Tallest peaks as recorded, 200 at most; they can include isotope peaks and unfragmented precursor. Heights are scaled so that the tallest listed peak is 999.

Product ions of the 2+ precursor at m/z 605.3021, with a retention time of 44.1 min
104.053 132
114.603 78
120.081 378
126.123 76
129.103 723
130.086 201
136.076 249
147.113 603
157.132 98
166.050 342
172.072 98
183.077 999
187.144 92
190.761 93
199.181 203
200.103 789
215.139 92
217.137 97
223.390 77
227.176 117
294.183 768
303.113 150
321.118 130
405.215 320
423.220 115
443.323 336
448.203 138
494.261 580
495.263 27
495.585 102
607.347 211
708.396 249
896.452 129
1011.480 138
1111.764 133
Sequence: AQNGMTLAEFK
Probability: 99%
Chemical formula: C52H84N14O17S; Monoisotopic mass: 1208.5860 Da; Protein: PpiC domain-containing protein (HMPREF9195_00652, A0AA87NS34)
Fragment annotation:
immonium M: 104.053
immonium F: 120.081
y1-H2O: 129.103
y1-NH3: 130.086
y1: 147.113
internal-NG: 172.072
b2-NH3: 183.077
internal-TL-CO: 187.144
b2: 200.103
internal-TL: 215.139
y2: 294.183
internal-NGM: 303.113
y3-H2O: 405.215
y3: 423.220
y4: 494.261
y4 M+1: 495.263
y5: 607.347
y6: 708.396
y8: 896.452

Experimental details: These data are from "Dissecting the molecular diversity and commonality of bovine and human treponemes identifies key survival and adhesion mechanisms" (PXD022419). Recorded for this sample: material: cell pellet. Protease for the digest: trypsin. Instrument used: Q Exactive.